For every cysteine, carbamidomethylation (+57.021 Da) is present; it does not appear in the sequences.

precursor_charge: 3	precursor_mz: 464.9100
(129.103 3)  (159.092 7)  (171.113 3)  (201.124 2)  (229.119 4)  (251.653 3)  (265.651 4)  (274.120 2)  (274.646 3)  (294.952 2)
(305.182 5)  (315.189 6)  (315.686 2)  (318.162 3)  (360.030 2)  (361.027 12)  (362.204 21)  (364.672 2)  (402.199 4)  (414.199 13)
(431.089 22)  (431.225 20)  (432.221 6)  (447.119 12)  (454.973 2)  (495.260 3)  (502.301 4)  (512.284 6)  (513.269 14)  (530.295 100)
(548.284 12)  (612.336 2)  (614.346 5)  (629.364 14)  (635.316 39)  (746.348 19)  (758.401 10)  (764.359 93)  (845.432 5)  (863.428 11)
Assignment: KSTNVVESWGGTK 99%
Modifications: none
Chemical formula: C60H97N17O21
Monoisotopic mass: 1391.7045 Da
Mass error: +2.6 ppm
Bonds covered: 7 of 12
From protein: Endosome/lysosome-associated apoptosis and autophagy regulator family member 2 (ELAPOR2, A8MWY0)
Location: 536-548
Protein's organism: Homo sapiens
Measured neutral mass: 1391.708 Da
Stretches of unproven order: K1-N4, G11-K13
Explained peaks: [(305.182, "y3"), (362.204, "y4"), (548.284, "y5"), (274.646, "y5 2+"), (635.316, "y6"), (318.162, "y6 2+"), (764.359, "y7"), (863.428, "y8"), (432.221, "y8 2+"), (431.225, "b4"), (530.295, "b5"), (265.651, "b5 2+"), (629.364, "b6"), (315.189, "b6 2+"), (758.401, "b7"), (845.432, "b8"), (129.103, "y1-H2O"), (746.348, "y7-H2O"), (414.199, "b4-NH3"), (512.284, "b5-H2O"), (513.269, "b5-NH3"), (612.336, "b6-NH3"), (502.301, "a5"), (201.124, "VE-CO internal"), (229.119, "VE internal"), (274.120, "SW internal"), (402.199, "STNV internal")]

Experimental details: The sample was sourced from Homo sapiens. The protein sample was treated with trypsin for digestion. Peptide fragmentation: HCD.